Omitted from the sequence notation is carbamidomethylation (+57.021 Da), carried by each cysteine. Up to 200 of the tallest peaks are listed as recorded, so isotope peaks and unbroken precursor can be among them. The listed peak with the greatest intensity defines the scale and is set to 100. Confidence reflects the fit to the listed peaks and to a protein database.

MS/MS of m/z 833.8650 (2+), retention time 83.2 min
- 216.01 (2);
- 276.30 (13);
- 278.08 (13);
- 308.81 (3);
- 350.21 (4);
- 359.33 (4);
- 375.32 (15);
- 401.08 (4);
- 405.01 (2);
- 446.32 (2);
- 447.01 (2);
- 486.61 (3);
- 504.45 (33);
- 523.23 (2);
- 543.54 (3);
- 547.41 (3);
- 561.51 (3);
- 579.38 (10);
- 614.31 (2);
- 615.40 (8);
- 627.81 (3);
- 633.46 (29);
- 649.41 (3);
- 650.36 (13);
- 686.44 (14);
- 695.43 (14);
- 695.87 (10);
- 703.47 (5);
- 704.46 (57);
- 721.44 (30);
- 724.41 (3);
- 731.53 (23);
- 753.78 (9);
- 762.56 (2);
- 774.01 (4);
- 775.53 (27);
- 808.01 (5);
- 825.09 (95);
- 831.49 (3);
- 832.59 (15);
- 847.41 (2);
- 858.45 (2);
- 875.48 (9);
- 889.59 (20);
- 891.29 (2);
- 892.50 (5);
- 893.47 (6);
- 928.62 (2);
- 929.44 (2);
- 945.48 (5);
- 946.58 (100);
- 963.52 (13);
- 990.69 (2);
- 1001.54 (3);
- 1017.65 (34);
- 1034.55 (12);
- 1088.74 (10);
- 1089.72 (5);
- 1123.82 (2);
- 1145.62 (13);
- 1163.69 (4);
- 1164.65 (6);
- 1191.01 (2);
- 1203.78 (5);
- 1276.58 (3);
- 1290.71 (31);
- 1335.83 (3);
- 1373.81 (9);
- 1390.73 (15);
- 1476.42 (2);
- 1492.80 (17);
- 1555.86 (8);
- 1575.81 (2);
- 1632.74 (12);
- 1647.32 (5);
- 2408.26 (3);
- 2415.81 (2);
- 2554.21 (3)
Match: YNVSDAAGNAAEEVTR
Confidence: 0.99
Alternatives: -
Mods: none | Chemical formula: C68H107N21O28 | Calculated monoisotopic mass: 1665.7594 Da | Matched intensity: 77% | Bond coverage: 14 of 15 | Organism: Desulfonema limicola | Residues whose order the peaks leave open: Y1-N2
Annotated peaks:
ion	m/z
y2	276.30
b2	278.08
b3-H2O	359.33
y3	375.32
b4-H2O	446.32
y4	504.45
b5	579.38
y5-H2O	615.40
y5	633.46
b6	650.36
y6-H2O or y14-H2O++	686.44
y14++	695.43
b7-H2O	703.47
y6	704.46
b7	721.44
y7	775.53
prec-H2O++	825.09
b9-NH3	875.48
y8	889.59
b9	892.50
y9-H2O	928.62
b10-H2O	945.48
y9	946.58
b10	963.52
y10	1017.65
b11	1034.55
y11	1088.74
y11 isotope	1089.72
b12-H2O	1145.62
b12	1163.69
y12	1203.78
y13	1290.71
b14-H2O	1373.81
b15	1492.80

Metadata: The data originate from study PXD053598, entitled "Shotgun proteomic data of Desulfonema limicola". The sample comes from Desulfonema limicola str. Jadebusen. Sample conditions: strain: Jadebusen; material: cells; extract: whole-cell urea/thiourea lysate, tryptic in-solution digest (shotgun). The digesting enzyme was trypsin. What were the spectra measured on? Bruker Daltonics amaZon series. Fragment tolerance: 0.5 m/z.